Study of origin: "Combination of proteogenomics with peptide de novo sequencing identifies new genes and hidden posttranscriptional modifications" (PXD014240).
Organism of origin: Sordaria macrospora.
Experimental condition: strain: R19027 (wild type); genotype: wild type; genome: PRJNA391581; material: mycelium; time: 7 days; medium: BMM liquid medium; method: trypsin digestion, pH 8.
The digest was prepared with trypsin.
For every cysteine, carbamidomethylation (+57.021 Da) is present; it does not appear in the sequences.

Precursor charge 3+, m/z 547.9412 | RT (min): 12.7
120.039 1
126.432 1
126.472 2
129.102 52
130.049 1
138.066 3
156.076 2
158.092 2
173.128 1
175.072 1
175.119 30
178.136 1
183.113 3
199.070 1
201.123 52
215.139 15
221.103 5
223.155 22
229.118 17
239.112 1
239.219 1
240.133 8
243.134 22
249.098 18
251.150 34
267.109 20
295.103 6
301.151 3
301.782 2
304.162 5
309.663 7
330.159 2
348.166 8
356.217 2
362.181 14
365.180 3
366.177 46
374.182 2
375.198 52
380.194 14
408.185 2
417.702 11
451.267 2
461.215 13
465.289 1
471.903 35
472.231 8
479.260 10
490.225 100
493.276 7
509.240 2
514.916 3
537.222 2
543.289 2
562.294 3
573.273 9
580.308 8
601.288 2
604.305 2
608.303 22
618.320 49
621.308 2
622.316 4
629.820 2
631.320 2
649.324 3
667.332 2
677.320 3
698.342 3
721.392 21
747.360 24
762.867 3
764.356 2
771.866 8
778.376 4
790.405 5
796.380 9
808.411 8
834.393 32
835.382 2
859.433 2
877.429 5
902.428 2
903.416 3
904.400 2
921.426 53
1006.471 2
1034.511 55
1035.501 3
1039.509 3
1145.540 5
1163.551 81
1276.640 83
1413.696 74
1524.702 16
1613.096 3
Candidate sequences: {"VEHLELSSEKDAER": 0.99}
Modifications: none
Formula: C68H112N20O27
Precursor error: +0.7 ppm
Matched intensity: 87%
Cleavages seen: 13 of 13
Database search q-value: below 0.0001
Source protein: Amidohydrolase 3 domain-containing protein (SMACR_01410, A0A8S8ZXU6)
Protein positions: 389-402
Neutral mass: 1640.802 Da
Order not shown by the fragments: none
Assignments: y1+ at 175.119; y2+ at 304.162; y3+ at 375.198; y4+ at 490.225; y5+ at 618.320; y5++ at 309.663; y6+ at 747.360; y6++ at 374.182; y7+ at 834.393; y7++ at 417.702; y8+ at 921.426; y8++ at 461.215; y9+ at 1034.511; y10+ at 1163.551; y11+ at 1276.640; y12+ at 1413.696; y12+++ at 471.903; y13++ at 771.866; y13+++ at 514.916; b2+ at 229.118; b3+ at 366.177; b4+ at 479.260; b4++ at 240.133; b5+ at 608.303; b6+ at 721.392; b7+ at 808.411; y1-NH3+ at 158.092; y5-NH3+ at 601.288; y5-NH3++ at 301.151; y6-H2O++ at 365.180; y8-H2O+ at 903.416; y8-NH3+ at 904.400; y9-NH3++ at 509.240; y10-H2O+ at 1145.540; y10-H2O++ at 573.273; y11-H2O++ at 629.820; y12-H2O++ at 698.342; y13-H2O++ at 762.867; b3-H2O+ at 348.166; b7-H2O+ at 790.405; a2+ at 201.123; a4+ at 451.267; a5+ at 580.308; int(SS) at 175.072; int(LE-CO) at 215.139; int(HL-CO) at 223.155; int(EH-CO) at 239.112; int(LE) at 243.134; int(EH-H2O) at 249.098; int(HL) at 251.150; int(EH) at 267.109; int(LEL) at 356.217; int(EHL-H2O) at 362.181; int(EHL) at 380.194; int(HLEL) at 493.276